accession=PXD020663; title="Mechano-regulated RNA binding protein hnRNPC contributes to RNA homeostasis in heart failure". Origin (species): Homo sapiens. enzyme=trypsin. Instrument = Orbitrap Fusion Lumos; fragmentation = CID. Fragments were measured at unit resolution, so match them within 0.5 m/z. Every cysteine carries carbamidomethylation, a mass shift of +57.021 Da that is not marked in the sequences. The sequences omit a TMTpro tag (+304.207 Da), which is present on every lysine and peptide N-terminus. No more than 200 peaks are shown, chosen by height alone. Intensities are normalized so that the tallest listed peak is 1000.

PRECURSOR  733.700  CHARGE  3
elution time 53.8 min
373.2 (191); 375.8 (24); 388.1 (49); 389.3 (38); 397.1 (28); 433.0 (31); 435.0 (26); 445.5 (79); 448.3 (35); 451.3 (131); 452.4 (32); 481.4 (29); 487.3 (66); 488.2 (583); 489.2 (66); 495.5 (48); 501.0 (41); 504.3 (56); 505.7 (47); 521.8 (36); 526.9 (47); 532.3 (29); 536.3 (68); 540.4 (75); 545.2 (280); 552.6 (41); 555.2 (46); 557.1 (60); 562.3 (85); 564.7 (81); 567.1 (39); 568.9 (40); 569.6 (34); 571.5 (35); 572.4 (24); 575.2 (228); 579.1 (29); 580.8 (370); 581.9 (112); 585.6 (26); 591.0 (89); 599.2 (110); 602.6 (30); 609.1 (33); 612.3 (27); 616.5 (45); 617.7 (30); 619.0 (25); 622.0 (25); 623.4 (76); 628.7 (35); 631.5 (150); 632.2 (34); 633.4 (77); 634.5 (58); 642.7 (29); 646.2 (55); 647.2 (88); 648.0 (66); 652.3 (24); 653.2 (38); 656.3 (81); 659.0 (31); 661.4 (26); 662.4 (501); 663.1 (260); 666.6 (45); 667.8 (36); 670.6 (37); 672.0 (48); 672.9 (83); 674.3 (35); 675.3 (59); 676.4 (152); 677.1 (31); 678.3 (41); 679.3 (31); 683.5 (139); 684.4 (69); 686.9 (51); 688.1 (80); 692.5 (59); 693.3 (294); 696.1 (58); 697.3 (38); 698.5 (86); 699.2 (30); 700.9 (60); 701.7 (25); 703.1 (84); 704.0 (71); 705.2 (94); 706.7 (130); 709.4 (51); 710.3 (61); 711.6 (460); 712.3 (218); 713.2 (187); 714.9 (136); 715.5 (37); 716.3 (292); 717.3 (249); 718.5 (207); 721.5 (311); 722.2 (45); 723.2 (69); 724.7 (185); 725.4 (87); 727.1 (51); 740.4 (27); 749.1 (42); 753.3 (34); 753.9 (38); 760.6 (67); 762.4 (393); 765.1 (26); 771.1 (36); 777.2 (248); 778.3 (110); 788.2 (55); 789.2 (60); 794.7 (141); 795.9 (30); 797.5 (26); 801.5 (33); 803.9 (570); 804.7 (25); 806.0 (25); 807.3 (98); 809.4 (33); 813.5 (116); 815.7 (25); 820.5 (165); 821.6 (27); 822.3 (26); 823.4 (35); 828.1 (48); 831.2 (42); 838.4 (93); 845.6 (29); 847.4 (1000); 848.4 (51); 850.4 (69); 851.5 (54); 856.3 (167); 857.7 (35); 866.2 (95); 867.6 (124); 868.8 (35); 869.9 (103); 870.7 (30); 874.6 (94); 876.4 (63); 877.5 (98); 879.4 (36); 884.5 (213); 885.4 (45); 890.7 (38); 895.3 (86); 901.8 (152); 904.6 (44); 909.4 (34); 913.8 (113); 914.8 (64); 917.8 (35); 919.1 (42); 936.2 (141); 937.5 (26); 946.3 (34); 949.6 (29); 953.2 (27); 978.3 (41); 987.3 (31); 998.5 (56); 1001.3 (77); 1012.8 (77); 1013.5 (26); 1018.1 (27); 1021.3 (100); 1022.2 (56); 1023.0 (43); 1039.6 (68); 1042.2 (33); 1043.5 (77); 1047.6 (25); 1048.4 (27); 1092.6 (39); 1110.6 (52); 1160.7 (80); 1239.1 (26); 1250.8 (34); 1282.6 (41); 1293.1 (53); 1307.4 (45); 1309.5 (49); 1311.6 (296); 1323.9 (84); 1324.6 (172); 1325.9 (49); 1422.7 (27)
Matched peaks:
- 373.2: y3
- 488.2: y4
- 575.2: y5
- 676.4: y6
- 777.2: y7
- 876.4: y8
- 1110.6: y10
- 1309.5: y12
- 555.2: b2
- 1160.7: b8
- 580.8: b8++
- 662.4: b9++
- 1422.7: b10
- 711.6: b10++
- 762.4: b11++
- 856.3: b13++
- 913.8: b14++
- 803.9: b12-H2O++
- 847.4: b13-H2O++
- 489.2: y4 iso1
- 778.3: y7 iso1
Best hit: SYAYTQAAYVTTSDPTR, firm, 99%
Calculated monoisotopic mass: 2198.0816 Da
Bond coverage: 10 of 16
Taxon: Homo sapiens
Measured neutral mass: 2198.078 Da
Order not fixed by the main ion series: S1-Y2, A3-T5, Q6-A7, P15-R17